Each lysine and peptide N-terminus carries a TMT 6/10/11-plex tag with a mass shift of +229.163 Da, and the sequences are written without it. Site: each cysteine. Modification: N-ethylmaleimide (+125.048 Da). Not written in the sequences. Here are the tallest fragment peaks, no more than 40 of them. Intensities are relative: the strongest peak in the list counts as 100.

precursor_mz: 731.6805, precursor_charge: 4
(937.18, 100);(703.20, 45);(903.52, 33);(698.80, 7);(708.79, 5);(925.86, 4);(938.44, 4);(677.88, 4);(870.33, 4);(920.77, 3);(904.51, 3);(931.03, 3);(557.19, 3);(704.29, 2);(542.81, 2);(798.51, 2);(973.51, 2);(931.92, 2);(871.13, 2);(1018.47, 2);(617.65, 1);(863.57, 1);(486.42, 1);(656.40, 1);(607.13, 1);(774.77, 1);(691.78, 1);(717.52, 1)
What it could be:
  HDYVLNIQVKPKPTASEVTP, probability 0.99
Molecular formula: C125[13C]12H222N29[15N]3O37
Precursor error: +4.8 ppm
Intensity explained: 59%
Backbone bonds with an ion: 5 of 19
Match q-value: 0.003
Protein: Carbonic anhydrase 5B, mitochondrial (Ca5b, Q9QZA0)
Residues: 298-317
Precursor neutral mass: 2922.693 Da
Residues the ladder does not order: H1-I7, Q8-K10, P11-E17
What each peak is: 557.19 b10(3+), 870.33 b17(3+), 903.52 b18(3+), 920.77 y13(2+), 937.18 b19(3+)

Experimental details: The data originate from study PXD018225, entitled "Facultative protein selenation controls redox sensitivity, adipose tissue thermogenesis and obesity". The biological material was derived from Mus musculus. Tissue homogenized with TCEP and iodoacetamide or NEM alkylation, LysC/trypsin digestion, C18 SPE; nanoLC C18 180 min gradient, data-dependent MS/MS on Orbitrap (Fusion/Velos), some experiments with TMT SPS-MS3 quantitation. Proteolysis: trypsin. Spectra were recorded on LTQ Orbitrap Velos using CID fragmentation. Fragments were measured at unit resolution, so match them within 0.5 m/z.